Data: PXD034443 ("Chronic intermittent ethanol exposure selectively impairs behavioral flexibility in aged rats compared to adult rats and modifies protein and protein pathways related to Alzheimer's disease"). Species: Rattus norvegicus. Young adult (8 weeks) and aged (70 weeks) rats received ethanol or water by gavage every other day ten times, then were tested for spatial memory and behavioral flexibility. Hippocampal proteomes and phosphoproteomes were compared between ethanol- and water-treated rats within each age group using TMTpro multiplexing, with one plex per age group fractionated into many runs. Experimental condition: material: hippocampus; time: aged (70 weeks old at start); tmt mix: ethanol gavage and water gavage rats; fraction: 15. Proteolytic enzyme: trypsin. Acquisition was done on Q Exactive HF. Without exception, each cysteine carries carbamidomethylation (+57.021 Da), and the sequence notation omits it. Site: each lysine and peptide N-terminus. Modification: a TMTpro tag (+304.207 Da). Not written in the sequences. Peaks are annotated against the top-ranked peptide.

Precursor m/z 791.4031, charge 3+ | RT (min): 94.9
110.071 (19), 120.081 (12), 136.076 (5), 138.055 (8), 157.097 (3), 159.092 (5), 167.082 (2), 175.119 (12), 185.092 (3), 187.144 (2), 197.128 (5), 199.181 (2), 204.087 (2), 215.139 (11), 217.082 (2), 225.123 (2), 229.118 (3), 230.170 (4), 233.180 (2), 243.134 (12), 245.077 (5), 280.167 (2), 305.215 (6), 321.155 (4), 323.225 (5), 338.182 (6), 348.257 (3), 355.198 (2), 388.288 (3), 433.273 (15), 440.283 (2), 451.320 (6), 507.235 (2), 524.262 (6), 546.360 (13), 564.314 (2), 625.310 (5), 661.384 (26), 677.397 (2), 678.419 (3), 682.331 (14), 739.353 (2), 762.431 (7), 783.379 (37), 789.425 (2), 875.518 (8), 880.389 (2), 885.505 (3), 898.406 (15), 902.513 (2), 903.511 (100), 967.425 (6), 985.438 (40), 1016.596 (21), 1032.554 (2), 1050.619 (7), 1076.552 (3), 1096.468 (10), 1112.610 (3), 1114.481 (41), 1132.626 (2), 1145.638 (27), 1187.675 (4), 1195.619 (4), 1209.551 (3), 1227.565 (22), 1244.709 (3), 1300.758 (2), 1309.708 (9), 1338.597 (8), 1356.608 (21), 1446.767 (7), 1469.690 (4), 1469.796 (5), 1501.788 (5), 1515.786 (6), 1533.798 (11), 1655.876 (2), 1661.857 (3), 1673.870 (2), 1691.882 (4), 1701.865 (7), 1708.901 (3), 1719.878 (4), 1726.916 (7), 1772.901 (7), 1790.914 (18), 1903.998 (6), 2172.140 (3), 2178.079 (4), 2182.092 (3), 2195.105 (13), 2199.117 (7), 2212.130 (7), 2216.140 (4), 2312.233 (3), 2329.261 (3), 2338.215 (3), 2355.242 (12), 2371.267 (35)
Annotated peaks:
| m/z | ion |
|---|---|
| 175.119 | y1 |
| 338.182 | y2 |
| 524.262 | y3 |
| 625.310 | y4 |
| 682.331 | y5 |
| 783.379 | y6 |
| 898.406 | y7 |
| 985.438 | y8 |
| 1114.481 | y9 |
| 1227.565 | y10 |
| 1356.608 | y11 |
| 1469.690 | y12 |
| 433.273 | b1 |
| 546.360 | b2 |
| 661.384 | b3 |
| 903.511 | b5 |
| 1016.596 | b6 |
| 1145.638 | b7 |
| 321.155 | y2-NH3 |
| 507.235 | y3-NH3 |
| 880.389 | y7-H2O |
| 967.425 | y8-H2O |
| 1096.468 | y9-H2O |
| 1209.551 | y10-H2O |
| 1338.597 | y11-H2O |
| 885.505 | b5-H2O |
| 875.518 | a5 |
| 215.139 | internal EL-CO |
| 217.082 | internal ES |
| 225.123 | internal EL-H2O |
| 229.118 | internal ID |
| 243.134 | internal EL |
| 245.077 | internal DE |
| 136.076 | imm. Y |
| 159.092 | imm. W |
| 305.215 | cleaved tag |
Sequence: QIDELIEIESDTGTWYR - 99%
Modified residues: only the fixed ones; Monoisotopic mass: 2371.1868 Da; Precursor mass error: +0.3 ppm; Bonds covered: 15 of 16; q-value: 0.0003; Protein: Synaptic vesicle glycoprotein 2C (Sv2c, Q9Z2I6); Position in protein: 388-404; Taxon: Rattus norvegicus; Observed mass: 2371.187 Da; Residues whose order the peaks leave open: E4-L5